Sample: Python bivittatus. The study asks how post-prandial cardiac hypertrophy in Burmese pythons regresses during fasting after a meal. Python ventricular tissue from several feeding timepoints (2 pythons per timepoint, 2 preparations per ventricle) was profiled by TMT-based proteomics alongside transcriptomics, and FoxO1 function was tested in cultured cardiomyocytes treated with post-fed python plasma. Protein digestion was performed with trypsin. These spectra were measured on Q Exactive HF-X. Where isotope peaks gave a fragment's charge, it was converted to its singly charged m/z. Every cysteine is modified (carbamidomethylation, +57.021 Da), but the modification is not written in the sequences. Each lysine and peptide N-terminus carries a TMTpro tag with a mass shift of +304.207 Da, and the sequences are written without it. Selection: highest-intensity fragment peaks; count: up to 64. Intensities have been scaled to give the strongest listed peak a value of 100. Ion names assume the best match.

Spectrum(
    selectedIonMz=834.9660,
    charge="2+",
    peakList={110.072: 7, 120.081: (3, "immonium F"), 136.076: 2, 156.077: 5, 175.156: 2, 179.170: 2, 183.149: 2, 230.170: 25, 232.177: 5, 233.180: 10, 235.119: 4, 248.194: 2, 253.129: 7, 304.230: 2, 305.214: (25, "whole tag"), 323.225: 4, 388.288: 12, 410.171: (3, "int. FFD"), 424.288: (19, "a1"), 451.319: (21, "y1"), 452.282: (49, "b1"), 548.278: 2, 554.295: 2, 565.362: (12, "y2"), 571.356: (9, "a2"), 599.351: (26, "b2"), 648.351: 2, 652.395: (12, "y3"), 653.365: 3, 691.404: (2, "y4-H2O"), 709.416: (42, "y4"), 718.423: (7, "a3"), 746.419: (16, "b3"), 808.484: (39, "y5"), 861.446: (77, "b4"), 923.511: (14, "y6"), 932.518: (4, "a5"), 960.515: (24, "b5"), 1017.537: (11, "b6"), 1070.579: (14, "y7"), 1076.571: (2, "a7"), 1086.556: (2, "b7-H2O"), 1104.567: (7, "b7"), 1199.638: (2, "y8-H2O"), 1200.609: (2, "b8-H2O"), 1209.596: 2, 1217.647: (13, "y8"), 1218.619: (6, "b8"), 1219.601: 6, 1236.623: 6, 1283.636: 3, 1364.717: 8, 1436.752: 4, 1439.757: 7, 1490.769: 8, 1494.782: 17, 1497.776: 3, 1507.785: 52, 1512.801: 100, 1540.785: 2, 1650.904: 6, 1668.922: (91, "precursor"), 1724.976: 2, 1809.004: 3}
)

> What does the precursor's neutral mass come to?
Subtract 1.00728 from the m/z and multiply the result by 2: 1667.917 Da.

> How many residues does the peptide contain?
9 amino acid residues.

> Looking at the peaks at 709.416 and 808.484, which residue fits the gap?
Measured gap 99.068 versus residue mass 99.068: a match to valine (V).

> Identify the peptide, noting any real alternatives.
FFFDVGSNK
Certainty: high, 99%
Other possibilities: n/a

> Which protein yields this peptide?
Transcriptional activator protein Pur-alpha (PURA, A0A9F2R2W3), residues 115 to 123.

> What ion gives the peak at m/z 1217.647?
m/z: 1217.647 | Ion: y8 | Description: the last 8 residues (FFDVGSNK), charge 1+